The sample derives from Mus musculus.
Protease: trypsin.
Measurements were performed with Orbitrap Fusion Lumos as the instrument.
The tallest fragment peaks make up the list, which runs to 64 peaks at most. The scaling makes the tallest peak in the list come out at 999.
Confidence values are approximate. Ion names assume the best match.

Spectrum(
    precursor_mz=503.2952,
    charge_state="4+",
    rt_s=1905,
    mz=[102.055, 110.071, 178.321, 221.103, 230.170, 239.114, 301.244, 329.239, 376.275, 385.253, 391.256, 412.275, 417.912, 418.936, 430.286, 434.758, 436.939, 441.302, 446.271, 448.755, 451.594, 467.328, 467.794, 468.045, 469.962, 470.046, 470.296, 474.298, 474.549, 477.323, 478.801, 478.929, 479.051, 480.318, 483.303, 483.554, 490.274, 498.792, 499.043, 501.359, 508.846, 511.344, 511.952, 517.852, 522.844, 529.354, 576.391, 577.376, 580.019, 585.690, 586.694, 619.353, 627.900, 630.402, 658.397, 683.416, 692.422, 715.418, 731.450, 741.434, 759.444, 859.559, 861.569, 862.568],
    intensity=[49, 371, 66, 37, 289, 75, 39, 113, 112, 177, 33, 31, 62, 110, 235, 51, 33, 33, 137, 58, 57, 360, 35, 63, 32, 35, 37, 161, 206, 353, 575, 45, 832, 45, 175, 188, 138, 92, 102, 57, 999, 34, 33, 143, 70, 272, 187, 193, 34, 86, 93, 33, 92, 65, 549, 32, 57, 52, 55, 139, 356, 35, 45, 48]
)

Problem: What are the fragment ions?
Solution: [(102.055, "imm E"), (110.071, "imm H"), (221.103, "int. TH-H2O"), (230.170, "tag ion"), (239.114, "int. TH"), (301.244, "a_1"), (329.239, "b_1"), (376.275, "y_1"), (412.275, "b_2-H2O"), (417.912, "y_6+++"), (430.286, "b_2"), (448.755, "b_6++"), (451.594, "y_7+++"), (467.328, "y_4++"), (477.323, "y_2"), (478.801, "p-H3PO4++++"), (478.929, "b_8+++"), (479.051, "p-H3PO4++++ isotope"), (490.274, "b_7-H3PO4++"), (498.792, "p-H2O++++"), (499.043, "p-NH3++++"), (501.359, "a_3"), (508.846, "y_5-H3PO4++"), (511.344, "b_3-H2O"), (511.952, "b_9+++"), (529.354, "b_3"), (576.391, "y_3"), (577.376, "y_6-H3PO4++"), (627.900, "y_7-H3PO4++"), (630.402, "a_4"), (658.397, "b_4"), (692.422, "y_8-H3PO4++"), (731.450, "a_5"), (741.434, "b_5-H2O"), (759.444, "b_5")]

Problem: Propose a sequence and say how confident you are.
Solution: [TMT6plex]-VTVETHT[Phospho]K[TMT6plex]VTK[TMT6plex]
ID confidence: 99%

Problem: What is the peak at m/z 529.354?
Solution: It is b_3 at m/z 529.354: the first 3 residues (VTV), charge 1+.

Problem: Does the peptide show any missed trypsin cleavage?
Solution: Count: 1. Location: after K8.

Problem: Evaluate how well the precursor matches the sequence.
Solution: Referenced to the computed m/z of 503.2955, the error is -0.7 ppm.